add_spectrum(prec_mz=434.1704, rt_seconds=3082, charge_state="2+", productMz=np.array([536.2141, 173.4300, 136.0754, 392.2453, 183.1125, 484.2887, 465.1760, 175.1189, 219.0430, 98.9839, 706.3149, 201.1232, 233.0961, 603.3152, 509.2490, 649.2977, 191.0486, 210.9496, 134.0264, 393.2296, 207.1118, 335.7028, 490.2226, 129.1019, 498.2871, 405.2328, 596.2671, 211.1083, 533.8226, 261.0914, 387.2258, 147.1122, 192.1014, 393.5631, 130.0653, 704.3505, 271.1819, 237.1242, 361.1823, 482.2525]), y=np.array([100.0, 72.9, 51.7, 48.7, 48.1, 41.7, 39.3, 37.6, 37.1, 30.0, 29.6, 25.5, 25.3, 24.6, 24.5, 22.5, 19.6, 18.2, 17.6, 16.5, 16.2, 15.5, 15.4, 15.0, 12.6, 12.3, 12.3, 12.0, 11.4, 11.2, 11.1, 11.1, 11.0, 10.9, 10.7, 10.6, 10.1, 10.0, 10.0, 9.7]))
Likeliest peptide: C[Carboxymethyl]GLAC[Carboxymethyl]ER (confidence 95%)
Modified residues: carboxymethylation on C1 and carboxymethylation on C5
Elemental formula: C32H54N10O14S2
Theoretical neutral mass: 866.3262 Da
Intensity explained: 31%
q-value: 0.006
Source protein: p53 apoptosis effector related to PMP-22 (Perp, Q9JK95)
Measured neutral mass: 866.326 Da
Stretches of unproven order: C5-E6
Fragment ions: 536.2141 = y4, 465.1760 = y3, 175.1189 = y1, 219.0430 = b2, 706.3149 = y6, 649.2977 = y5, 191.0486 = a2, 134.0264 = a1

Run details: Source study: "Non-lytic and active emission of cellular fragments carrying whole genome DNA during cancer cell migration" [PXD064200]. The origin of the sample is Mus musculus. Proteins were digested with trypsin. The instrument was Orbitrap Fusion.